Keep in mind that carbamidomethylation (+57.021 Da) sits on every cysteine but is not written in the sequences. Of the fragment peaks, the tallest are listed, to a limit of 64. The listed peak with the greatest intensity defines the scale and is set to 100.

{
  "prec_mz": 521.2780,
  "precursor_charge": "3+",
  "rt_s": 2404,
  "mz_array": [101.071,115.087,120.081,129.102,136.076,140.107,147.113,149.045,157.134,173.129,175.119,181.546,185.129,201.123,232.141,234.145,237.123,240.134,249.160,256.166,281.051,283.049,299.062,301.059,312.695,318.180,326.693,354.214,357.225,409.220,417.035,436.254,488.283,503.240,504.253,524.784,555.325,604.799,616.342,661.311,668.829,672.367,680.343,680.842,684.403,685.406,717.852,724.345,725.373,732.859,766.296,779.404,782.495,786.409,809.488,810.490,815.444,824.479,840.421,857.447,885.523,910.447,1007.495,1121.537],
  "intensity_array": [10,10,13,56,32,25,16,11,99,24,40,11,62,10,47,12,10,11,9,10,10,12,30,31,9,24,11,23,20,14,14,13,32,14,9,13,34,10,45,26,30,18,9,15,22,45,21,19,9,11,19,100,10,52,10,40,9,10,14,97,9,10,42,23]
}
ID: LAQKNPMYQK(prop)ER
Match confidence: fairly confident
Molecular formula: C68H112N20O20S
Precursor error: +2.5 ppm
Share of listed intensity explained: 38%
Cleavages seen: 8 of 11
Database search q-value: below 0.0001
From protein: Splicing factor, proline- and glutamine-rich (SFPQ, P23246)
Location: 463-474
Organism: Homo sapiens
Stretches of unproven order: L1-A2, Q3-K4, K10-E11
Ion assignments: y1+ = 175.119, y3+ = 488.283, y4+ = 616.342, y5+ = 779.404, y6+ = 910.447, y7+ = 1007.495, y7++ = 504.253, y8+ = 1121.537, b2+ = 185.129, b5+ = 555.325, b6++ = 326.693, y10-H2O++ = 680.343, y10-NH3++ = 680.842, b6-NH3++ = 318.180, a2+ = 157.134, imm(Q) = 101.071, imm(Y) = 136.076

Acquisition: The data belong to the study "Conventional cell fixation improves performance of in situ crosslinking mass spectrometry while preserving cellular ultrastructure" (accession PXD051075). The study covers Escherichia coli and Homo sapiens. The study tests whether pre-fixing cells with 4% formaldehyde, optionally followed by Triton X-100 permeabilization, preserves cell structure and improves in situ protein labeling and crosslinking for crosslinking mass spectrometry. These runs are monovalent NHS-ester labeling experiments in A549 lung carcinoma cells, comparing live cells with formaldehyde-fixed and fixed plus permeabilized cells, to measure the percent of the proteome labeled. The digest was prepared with trypsin. MS instrument: Orbitrap Eclipse | fragmentation: HCD.